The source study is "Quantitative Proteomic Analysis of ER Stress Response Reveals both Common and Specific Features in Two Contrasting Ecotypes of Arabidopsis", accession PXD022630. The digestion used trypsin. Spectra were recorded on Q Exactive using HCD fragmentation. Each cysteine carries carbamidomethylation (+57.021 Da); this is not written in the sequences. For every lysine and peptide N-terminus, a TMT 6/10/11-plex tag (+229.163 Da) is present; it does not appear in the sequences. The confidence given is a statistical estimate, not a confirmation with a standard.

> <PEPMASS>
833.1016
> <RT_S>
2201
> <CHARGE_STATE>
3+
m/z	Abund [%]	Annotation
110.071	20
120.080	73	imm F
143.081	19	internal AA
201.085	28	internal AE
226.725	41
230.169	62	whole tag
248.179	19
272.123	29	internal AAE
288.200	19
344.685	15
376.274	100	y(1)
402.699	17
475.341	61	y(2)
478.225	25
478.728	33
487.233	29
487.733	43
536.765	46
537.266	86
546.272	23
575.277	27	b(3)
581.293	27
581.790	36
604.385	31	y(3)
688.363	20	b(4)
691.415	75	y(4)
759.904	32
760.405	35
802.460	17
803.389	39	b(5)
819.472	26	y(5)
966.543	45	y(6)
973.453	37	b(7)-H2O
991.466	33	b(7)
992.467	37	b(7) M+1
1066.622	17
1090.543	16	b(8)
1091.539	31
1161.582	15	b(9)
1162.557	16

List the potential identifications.
ANCIDSTVAAEAVFQSEVK
Est. probability: 99%